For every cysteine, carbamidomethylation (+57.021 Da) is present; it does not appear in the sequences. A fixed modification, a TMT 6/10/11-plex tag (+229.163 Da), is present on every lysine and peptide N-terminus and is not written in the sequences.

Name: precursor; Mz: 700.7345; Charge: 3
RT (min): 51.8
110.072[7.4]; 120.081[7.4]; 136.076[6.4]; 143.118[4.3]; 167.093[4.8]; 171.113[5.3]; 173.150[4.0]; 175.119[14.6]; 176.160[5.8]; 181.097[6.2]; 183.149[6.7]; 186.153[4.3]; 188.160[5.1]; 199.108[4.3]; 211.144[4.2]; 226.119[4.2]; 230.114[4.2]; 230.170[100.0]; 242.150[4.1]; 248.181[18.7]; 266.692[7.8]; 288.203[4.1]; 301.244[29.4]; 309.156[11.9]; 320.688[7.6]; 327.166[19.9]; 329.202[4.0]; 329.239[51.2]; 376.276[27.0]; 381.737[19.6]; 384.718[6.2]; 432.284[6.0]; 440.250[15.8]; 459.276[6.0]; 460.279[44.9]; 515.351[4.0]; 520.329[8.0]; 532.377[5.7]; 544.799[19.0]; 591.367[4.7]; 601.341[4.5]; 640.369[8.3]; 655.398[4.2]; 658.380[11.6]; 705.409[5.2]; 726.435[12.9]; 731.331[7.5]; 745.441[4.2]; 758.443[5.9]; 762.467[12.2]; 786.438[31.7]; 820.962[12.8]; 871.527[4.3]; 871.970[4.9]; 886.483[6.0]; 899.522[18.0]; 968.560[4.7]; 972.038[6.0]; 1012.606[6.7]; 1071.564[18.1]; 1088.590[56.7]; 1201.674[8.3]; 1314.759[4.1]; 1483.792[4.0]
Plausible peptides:
1) VMPTQLIPNDTERK, probability 0.99
Modifications: only the fixed ones
Calculated monoisotopic mass: 2099.1815 Da
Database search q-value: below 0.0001
Neutral mass: 2099.182 Da
Stretches of unproven order: P3-T4, P8-D10, T11-E12
Interpreted peaks:
171.11 int(PT-CO)
181.10 int(PT-H2O)
183.15 int(IP-CO)
199.11 int(PT)
211.14 int(IP)
230.11 int(TQ)
230.17 cleaved tag
242.15 int(QL)
266.69 y2^2
301.24 a1
309.16 int(PTQ-H2O)
327.17 int(PTQ)
329.24 b1
376.28 y1
381.74 y4^2
432.28 a2
440.25 int(PTQL)
460.28 b2
515.35 y2-NH3
532.38 y2
544.80 y7^2
601.34 y8^2
640.37 b4-H2O
658.38 b4
745.44 y4-NH3
758.44 a5
762.47 y4
786.44 b5
820.96 y12^2
871.53 a6
886.48 y13^2
899.52 b6
1012.61 b7
1071.56 y7-NH3
1088.59 y7
1201.67 y8
1314.76 y9

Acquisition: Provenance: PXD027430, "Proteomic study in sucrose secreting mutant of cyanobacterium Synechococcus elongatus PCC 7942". Species sampled: Synechococcus elongatus PCC 7942 = FACHB-805. Sample conditions: strain: PCC 7942. Proteins were cut into peptides with trypsin. Instrument of acquisition: Q Exactive HF.